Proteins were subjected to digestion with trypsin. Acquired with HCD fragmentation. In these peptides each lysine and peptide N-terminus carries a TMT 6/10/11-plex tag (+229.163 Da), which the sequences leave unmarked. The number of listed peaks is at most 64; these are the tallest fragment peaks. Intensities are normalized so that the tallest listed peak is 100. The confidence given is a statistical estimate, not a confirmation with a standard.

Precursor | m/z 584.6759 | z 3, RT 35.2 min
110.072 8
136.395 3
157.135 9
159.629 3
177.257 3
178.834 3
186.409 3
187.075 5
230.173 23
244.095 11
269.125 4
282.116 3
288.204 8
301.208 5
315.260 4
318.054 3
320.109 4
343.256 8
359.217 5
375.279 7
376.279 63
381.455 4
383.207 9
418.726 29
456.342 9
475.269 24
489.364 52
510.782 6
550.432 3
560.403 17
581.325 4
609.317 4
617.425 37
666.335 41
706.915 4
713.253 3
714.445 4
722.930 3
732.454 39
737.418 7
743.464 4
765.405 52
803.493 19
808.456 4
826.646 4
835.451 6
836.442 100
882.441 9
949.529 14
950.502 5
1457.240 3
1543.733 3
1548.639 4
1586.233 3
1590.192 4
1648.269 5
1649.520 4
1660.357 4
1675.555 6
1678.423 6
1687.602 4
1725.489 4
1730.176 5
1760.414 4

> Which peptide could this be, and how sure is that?
ESYGVAIADGALK [near certain]

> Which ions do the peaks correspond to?
376.279: y(1); 489.364: y(2); 560.403: y(3); 617.425: y(4); 732.454: y(5); 803.493: y(6); 359.217: b(1); 609.317: b(3); 666.335: b(4); 765.405: b(5); 836.442: b(6); 949.529: b(7); 714.445: y(5)-H2O; 581.325: a(3); 187.075: internal AD; 244.095: internal ADG; 230.173: whole tag

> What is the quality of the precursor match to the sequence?
We calculate m/z 584.6696, so the error is +10.7 ppm.

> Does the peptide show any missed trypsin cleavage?
No site was missed.

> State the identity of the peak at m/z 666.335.
The peak at m/z 666.335 is the ion b(4), which here means the first 4 residues (ESYG), charge 1+.